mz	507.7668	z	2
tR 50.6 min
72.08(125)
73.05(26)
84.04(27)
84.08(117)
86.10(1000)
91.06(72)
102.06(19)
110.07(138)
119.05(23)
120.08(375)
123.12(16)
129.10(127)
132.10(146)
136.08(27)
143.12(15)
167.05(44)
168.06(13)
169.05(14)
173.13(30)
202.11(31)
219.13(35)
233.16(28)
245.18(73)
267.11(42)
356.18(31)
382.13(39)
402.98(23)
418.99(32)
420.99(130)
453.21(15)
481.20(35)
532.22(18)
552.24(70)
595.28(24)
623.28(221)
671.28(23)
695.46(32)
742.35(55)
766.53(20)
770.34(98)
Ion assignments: 86.10 (Imm-L/I), 120.08 (Imm-F), 623.28 (b6), 132.10 (y1), 110.07 (Imm-H), 72.08 (Imm-V), 770.34 (b7), 245.18 (y2), 552.24 (b5), 742.35 (a7), 267.11 (b2), 382.13 (b3), 481.20 (b4), 84.04 (Imm-E-H2O), 595.28 (a6), 102.06 (Imm-E), 453.21 (a4)
Best candidate: HEDVAAFLL (confidence 99%)
PTMs: none
Elemental formula: C47H71N11O14
Mass error: +0.8 ppm
Explained intensity: 73%
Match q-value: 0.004
Organism: Homo sapiens
Measured neutral mass: 1013.519 Da
Order taken from the database: H1-E2

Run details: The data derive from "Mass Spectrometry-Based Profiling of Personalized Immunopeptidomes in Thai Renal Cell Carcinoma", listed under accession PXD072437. Organism: Homo sapiens. Conditions of this sample: material: kidney tumour tissue; clinical group: renal cell carcinoma; extract: HLA class I immunopeptides (W6/32 immunoprecipitation); fraction: 7. The experiment did not involve protease digestion of the sample. Mass spectrometer: Q Exactive HF.